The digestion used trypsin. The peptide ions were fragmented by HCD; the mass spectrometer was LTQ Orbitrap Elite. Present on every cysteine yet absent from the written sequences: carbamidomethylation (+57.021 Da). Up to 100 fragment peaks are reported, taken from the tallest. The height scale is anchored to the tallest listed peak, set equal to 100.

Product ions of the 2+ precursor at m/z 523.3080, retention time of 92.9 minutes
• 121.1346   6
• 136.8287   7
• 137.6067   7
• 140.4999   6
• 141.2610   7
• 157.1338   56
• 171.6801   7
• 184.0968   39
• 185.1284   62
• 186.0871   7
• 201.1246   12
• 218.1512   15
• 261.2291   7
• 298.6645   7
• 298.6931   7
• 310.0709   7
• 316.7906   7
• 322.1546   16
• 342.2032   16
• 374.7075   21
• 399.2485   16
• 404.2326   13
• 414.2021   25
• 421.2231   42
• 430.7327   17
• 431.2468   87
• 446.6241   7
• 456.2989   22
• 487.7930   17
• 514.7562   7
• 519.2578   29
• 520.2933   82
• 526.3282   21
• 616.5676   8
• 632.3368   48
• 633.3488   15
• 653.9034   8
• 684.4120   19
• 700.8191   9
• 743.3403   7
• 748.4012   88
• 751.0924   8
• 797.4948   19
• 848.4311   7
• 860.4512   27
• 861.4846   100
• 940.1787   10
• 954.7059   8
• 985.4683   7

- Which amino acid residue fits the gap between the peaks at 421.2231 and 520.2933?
  The gap comes to 99.0702. The residue that fits is valine (V), residue mass 99.0684.

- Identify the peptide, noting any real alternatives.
  ALLK[+100.0160]VVM[+15.9949]R
Certainty: 0.99

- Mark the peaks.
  {"a2": 157.1338, "b2": 185.1284, "y2": 322.1546, "int(LK[+100.0160])": 342.2032, "y5++": 374.7075, "y6-CH4SO++": 399.2485, "y3": 421.2231, "y6++": 431.2468, "y7++": 487.7930, "y4": 520.2933, "b4": 526.3282, "y5": 748.4012, "y6": 861.4846}

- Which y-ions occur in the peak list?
  y2, y3, y4, y5, y6 and y7.